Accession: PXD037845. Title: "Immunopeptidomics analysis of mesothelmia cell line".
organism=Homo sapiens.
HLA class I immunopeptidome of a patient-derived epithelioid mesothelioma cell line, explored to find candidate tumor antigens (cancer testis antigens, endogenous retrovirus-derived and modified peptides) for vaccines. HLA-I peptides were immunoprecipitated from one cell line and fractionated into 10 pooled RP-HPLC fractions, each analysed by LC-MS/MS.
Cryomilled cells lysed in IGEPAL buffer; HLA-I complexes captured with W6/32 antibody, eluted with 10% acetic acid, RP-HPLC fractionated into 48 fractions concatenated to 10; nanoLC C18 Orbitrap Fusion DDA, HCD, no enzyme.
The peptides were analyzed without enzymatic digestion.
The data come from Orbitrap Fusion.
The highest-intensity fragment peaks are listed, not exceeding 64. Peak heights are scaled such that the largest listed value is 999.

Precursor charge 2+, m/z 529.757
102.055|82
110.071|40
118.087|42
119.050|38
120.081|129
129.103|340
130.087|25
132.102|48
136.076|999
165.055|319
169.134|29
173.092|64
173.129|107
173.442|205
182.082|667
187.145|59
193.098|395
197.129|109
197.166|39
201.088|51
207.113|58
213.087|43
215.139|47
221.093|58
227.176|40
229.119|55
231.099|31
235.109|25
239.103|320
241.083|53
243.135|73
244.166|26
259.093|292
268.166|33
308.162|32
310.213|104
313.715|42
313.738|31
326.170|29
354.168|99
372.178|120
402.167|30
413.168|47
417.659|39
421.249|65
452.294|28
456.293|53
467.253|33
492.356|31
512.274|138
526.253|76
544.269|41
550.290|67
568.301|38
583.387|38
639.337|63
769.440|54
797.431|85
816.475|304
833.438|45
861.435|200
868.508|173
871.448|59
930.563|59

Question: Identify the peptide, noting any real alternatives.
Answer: EELLTAYGY
Estimated probability: 0.99
Lower-ranked matches: nothing close

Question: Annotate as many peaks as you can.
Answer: 182.082 is y1 | 239.103 is y2 | 402.167 is y3 | 259.093 is b2 | 372.178 is b3 | 221.093 is y2-H2O | 241.083 is b2-H2O | 354.168 is b3-H2O | 467.253 is b4-H2O | 568.301 is b5-H2O | 639.337 is b6-H2O | 102.055 is a1 | 231.099 is a2 | 136.076 is immonium Y